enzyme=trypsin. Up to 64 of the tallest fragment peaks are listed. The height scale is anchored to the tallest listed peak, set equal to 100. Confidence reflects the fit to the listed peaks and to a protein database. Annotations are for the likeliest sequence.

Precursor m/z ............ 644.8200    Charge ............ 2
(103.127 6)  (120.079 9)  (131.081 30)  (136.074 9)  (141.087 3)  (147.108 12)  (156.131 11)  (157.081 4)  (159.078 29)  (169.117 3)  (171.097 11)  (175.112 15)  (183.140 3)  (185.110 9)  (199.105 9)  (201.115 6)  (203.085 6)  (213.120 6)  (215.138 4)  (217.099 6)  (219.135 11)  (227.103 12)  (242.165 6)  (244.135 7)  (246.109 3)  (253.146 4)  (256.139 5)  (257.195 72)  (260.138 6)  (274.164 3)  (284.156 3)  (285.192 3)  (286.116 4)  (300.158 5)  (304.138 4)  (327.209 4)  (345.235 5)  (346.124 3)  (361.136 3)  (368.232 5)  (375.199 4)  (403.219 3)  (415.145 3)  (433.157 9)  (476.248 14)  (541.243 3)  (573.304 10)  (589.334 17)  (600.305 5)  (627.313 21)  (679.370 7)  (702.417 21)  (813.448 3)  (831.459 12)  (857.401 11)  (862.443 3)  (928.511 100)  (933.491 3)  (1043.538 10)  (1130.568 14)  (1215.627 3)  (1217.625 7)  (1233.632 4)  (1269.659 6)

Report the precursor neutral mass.
It is 1287.625 Da, since (m/z − 1.00728) × 2 gives that value.

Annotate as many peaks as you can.
| m/z | ion |
|---|---|
| 928.51 | y8 |
| 131.08 | a2 |
| 159.08 | b2 |
| 702.42 | y6 |
| 589.33 | y5 |
| 476.25 | y4 |
| 1130.57 | y10 |
| 831.46 | y7 |
| 227.10 | internal PE |
| 1043.54 | y9 |
| 215.14 | internal LT |
| 375.20 | y3 |
| 361.14 | b4 |
| 246.11 | b3 |
| 813.45 | y7-H2O |

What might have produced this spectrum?
* SASDPELLTAER [0.99]